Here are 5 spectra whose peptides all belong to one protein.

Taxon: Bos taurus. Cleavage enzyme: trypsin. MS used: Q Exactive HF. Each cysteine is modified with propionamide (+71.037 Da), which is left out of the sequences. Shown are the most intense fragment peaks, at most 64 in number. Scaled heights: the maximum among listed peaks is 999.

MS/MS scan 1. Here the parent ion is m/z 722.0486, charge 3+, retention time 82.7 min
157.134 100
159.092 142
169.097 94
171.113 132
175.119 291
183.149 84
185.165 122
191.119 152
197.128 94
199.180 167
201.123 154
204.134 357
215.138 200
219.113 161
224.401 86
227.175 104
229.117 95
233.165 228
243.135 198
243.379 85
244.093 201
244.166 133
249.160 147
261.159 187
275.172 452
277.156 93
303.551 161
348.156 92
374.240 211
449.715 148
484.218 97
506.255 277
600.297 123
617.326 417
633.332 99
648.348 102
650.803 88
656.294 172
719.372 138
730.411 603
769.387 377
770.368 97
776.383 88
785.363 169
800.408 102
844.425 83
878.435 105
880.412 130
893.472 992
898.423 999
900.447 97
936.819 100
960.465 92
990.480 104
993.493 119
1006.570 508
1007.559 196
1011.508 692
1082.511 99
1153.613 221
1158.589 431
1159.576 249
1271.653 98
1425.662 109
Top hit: GTTHSTALELFLYLNEVAGK
Conf.: 0.99
Interpreted peaks:
157.134 100 [?]
159.092 142 [?]
169.097 94 [?]
171.113 132 [int VA]
175.119 291 [?]
183.149 84 [?]
185.165 122 [?]
191.119 152 [?]
197.128 94 [?]
199.180 167 [?]
201.123 154 [int EV-CO]
204.134 357 [y2]
215.138 200 [?]
219.113 161 [?]
224.401 86 [?]
227.175 104 [?]
229.117 95 [int EV]
233.165 228 [int LF-CO]
243.135 198 [y5-H2O²⁺]
243.379 85 [?]
244.093 201 [int NE]
244.166 133 [?]
249.160 147 [int LY-CO]
261.159 187 [int LF]
275.172 452 [y3]
277.156 93 [int LY]
303.551 161 [?]
348.156 92 [?]
374.240 211 [y4]
449.715 148 [b9²⁺]
484.218 97 [b5]
506.255 277 [b10²⁺]
600.297 123 [y6-NH3]
617.326 417 [y6]
633.332 99 [?]
648.348 102 [?]
650.803 88 [?]
656.294 172 [b7]
719.372 138 [?]
730.411 603 [y7]
769.387 377 [b8]
770.368 97 [?]
776.383 88 [?]
785.363 169 [?]
800.408 102 [?]
844.425 83 [?]
878.435 105 [?]
880.412 130 [b9-H2O]
893.472 992 [y8]
898.423 999 [b9]
900.447 97 [?]
936.819 100 [?]
960.465 92 [?]
990.480 104 [?]
993.493 119 [b10-H2O]
1006.570 508 [y9]
1007.559 196 [?]
1011.508 692 [b10]
1082.511 99 [?]
1153.613 221 [y10]
1158.589 431 [b11]
1159.576 249 [?]
1271.653 98 [b12]
1425.662 109 [?]

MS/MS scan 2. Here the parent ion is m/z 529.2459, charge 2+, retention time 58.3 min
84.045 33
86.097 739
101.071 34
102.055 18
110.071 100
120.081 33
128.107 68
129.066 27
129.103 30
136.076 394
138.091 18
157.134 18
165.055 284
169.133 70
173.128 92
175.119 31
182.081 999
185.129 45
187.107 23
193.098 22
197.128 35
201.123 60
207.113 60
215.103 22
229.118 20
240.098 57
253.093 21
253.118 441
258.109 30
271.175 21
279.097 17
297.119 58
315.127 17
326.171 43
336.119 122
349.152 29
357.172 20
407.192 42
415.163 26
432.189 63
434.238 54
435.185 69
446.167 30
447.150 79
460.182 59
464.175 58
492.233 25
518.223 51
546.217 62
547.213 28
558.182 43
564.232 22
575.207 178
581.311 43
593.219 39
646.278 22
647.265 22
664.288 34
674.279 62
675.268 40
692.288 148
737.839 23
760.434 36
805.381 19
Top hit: EQGYDVIAY
Conf.: 0.99
Interpreted peaks:
84.045 33 [imm(E-H2O)]
86.097 739 [imm(L/I)]
101.071 34 [imm(Q)]
102.055 18 [a1]
110.071 100 [?]
120.081 33 [?]
128.107 68 [?]
129.066 27 [?]
129.103 30 [?]
136.076 394 [imm(Y)]
138.091 18 [?]
157.134 18 [int IA-CO]
165.055 284 [?]
169.133 70 [?]
173.128 92 [?]
175.119 31 [?]
182.081 999 [y1]
185.129 45 [int IA]
187.107 23 [int DV-CO]
193.098 22 [?]
197.128 35 [?]
201.123 60 [?]
207.113 60 [?]
215.103 22 [int DV]
229.118 20 [?]
240.098 57 [b2-H2O]
253.093 21 [?]
253.118 441 [y2]
258.109 30 [b2]
271.175 21 [?]
279.097 17 [int YD]
297.119 58 [b3-H2O]
315.127 17 [b3]
326.171 43 [?]
336.119 122 [int GYD]
349.152 29 [int QGY]
357.172 20 [?]
407.192 42 [?]
415.163 26 [?]
432.189 63 [?]
434.238 54 [?]
435.185 69 [int GYDV]
446.167 30 [?]
447.150 79 [?]
460.182 59 [b4-H2O]
464.175 58 [int QGYD]
492.233 25 [?]
518.223 51 [?]
546.217 62 [?]
547.213 28 [?]
558.182 43 [?]
564.232 22 [?]
575.207 178 [b5-H2O]
581.311 43 [?]
593.219 39 [b5]
646.278 22 [?]
647.265 22 [?]
664.288 34 [?]
674.279 62 [b6-H2O]
675.268 40 [b6-NH3]
692.288 148 [b6]
737.839 23 [?]
760.434 36 [?]
805.381 19 [?]

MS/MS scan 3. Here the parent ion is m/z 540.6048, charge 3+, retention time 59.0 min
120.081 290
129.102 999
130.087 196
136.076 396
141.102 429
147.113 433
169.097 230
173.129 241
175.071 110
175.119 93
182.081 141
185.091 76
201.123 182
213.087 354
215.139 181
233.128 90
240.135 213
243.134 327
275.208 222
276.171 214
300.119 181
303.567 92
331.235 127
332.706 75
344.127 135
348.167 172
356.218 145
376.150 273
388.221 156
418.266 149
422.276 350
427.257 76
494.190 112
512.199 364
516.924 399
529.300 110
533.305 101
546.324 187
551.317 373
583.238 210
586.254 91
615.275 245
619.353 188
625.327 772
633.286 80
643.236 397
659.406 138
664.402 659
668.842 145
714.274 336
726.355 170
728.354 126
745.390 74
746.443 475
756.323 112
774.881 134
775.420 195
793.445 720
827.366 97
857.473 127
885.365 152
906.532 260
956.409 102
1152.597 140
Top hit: APN(deam)SPDMLEIEFKK
Conf.: 0.99
Interpreted peaks:
120.081 290 [imm(F)]
129.102 999 [y1-H2O]
130.087 196 [y1-NH3]
136.076 396 [?]
141.102 429 [a2]
147.113 433 [y1]
169.097 230 [b2]
173.129 241 [?]
175.071 110 [?]
175.119 93 [?]
182.081 141 [?]
185.091 76 [int SP]
201.123 182 [?]
213.087 354 [int PN(deam)]
215.139 181 [int LE-CO]
233.128 90 [?]
240.135 213 [?]
243.134 327 [int LE]
275.208 222 [y2]
276.171 214 [int FK]
300.119 181 [int PN(deam)S]
303.567 92 [?]
331.235 127 [?]
332.706 75 [y5²⁺]
344.127 135 [int PDM]
348.167 172 [?]
356.218 145 [int LEI]
376.150 273 [?]
388.221 156 [y6-H2O²⁺]
418.266 149 [?]
422.276 350 [y3]
427.257 76 [?]
494.190 112 [?]
512.199 364 [int PN(deam)SPD]
516.924 399 [y13³⁺]
529.300 110 [?]
533.305 101 [y4-H2O]
546.324 187 [?]
551.317 373 [y4]
583.238 210 [b6]
586.254 91 [int PDMLE]
615.275 245 [?]
619.353 188 [?]
625.327 772 [y10²⁺]
633.286 80 [?]
643.236 397 [int PN(deam)SPDM]
659.406 138 [?]
664.402 659 [y5]
668.842 145 [y11²⁺]
714.274 336 [b7]
726.355 170 [y12²⁺]
728.354 126 [b13-H2O²⁺]
745.390 74 [?]
746.443 475 [?]
756.323 112 [?]
774.881 134 [y13²⁺]
775.420 195 [?]
793.445 720 [y6]
827.366 97 [b8]
857.473 127 [?]
885.365 152 [?]
906.532 260 [y7]
956.409 102 [b9]
1152.597 140 [y9]

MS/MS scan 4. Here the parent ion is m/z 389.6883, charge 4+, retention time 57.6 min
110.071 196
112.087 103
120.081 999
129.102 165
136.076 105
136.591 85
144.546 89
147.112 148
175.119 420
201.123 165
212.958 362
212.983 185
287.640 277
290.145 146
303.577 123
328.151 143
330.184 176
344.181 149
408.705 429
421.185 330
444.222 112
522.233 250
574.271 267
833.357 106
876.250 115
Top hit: HAHLDIEAFTMDR
Conf.: 0.99
Interpreted peaks:
110.071 196 [imm(H)]
112.087 103 [imm(R-NH3)]
120.081 999 [imm(F)]
129.102 165 [?]
136.076 105 [?]
136.591 85 [?]
144.546 89 [?]
147.112 148 [?]
175.119 420 [y1]
201.123 165 [?]
212.958 362 [?]
212.983 185 [?]
287.640 277 [b5²⁺]
290.145 146 [y2]
303.577 123 [?]
328.151 143 [b3-H2O]
330.184 176 [?]
344.181 149 [b6²⁺]
408.705 429 [b7²⁺]
421.185 330 [y3]
444.222 112 [b8²⁺]
522.233 250 [y4]
574.271 267 [b5]
833.357 106 [?]
876.250 115 [?]

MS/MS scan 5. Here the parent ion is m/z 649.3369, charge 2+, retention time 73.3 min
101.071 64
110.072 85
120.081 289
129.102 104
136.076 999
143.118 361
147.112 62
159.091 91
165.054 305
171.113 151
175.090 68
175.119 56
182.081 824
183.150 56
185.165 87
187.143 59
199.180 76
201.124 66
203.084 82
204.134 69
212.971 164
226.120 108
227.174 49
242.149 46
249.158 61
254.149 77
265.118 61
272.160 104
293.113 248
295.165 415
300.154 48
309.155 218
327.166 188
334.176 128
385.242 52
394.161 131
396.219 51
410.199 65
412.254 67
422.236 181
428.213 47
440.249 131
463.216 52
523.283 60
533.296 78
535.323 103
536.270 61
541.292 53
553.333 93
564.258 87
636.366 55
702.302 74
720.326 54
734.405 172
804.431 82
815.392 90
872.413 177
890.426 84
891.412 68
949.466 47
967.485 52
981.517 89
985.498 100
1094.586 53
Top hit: GIYETPAGTILY
Conf.: 0.99
Interpreted peaks:
101.071 64 [?]
110.072 85 [?]
120.081 289 [?]
129.102 104 [?]
136.076 999 [imm(Y)]
143.118 361 [a2]
147.112 62 [?]
159.091 91 [?]
165.054 305 [?]
171.113 151 [b2]
175.090 68 [?]
175.119 56 [?]
182.081 824 [y1]
183.150 56 [?]
185.165 87 [?]
187.143 59 [?]
199.180 76 [int IL-CO]
201.124 66 [?]
203.084 82 [?]
204.134 69 [?]
212.971 164 [?]
226.120 108 [int PAG]
227.174 49 [int IL]
242.149 46 [?]
249.158 61 [?]
254.149 77 [int GTI-H2O]
265.118 61 [int YE-CO]
272.160 104 [int GTI]
293.113 248 [int YE]
295.165 415 [y2]
300.154 48 [?]
309.155 218 [?]
327.166 188 [int TPAG]
334.176 128 [b3]
385.242 52 [int GTIL]
394.161 131 [int YET]
396.219 51 [?]
410.199 65 [?]
412.254 67 [?]
422.236 181 [?]
428.213 47 [?]
440.249 131 [int PAGTI]
463.216 52 [b4]
523.283 60 [?]
533.296 78 [?]
535.323 103 [?]
536.270 61 [?]
541.292 53 [?]
553.333 93 [int PAGTIL]
564.258 87 [?]
636.366 55 [?]
702.302 74 [?]
720.326 54 [?]
734.405 172 [y7]
804.431 82 [?]
815.392 90 [?]
872.413 177 [b9-H2O]
890.426 84 [b9]
891.412 68 [?]
949.466 47 [?]
967.485 52 [?]
981.517 89 [?]
985.498 100 [b10-H2O]
1094.586 53 [?]

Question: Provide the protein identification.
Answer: Argininosuccinate synthase (ASS1, P14568).

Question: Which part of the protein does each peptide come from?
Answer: EQGYDVIAY (26-34), APNSPDMLEIEFKK (216-229), GTTHSTALELFLYLNEVAGK (241-260), GIYETPAGTILY (280-291), HAHLDIEAFTMDR (292-304).

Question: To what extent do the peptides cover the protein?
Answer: They cover 68 of 412 residues (17%).